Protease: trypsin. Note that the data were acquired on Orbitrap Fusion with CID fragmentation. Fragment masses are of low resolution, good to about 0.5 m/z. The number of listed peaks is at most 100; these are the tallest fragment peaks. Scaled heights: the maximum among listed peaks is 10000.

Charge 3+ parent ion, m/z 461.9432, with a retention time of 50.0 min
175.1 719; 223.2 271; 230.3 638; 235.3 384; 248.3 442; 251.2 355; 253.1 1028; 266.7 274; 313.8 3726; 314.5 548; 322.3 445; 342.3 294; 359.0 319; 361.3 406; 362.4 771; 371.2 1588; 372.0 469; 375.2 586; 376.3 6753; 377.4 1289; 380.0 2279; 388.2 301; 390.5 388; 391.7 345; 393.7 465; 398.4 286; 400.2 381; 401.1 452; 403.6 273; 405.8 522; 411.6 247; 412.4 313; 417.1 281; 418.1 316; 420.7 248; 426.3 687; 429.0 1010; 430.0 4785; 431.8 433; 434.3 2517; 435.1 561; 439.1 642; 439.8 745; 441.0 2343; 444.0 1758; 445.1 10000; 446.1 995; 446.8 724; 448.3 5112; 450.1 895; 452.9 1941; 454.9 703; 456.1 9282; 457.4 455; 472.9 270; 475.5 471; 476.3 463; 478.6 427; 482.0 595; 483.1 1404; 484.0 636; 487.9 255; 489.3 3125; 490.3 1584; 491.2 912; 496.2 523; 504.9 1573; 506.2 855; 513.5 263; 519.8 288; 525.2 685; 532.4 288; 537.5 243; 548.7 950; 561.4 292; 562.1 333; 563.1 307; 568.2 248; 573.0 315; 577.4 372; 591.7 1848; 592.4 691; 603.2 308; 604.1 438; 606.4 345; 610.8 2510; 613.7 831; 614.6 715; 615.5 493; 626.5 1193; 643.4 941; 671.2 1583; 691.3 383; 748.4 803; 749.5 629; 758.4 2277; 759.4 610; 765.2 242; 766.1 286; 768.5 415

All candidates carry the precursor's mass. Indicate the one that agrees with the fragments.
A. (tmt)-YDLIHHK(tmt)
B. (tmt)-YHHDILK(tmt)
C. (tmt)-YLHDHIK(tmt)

The peptide is (tmt)-YLHDHIK(tmt) (C). Per candidate, the matched b and y ions number 6 for A, 8 for B and 15 for C.

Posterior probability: 0.99
Ion assignments: 456.1 = prec-H2O+++; 376.3 = y1; 448.3 = b5++; 313.8 = y3++; 489.3 = y2; 380.0 = b4++; 758.4 = b4; 504.9 = b6++; 377.4 = y1 M+1; 626.5 = y3; 643.4 = b3; 506.2 = b2; 759.4 = b4 M+1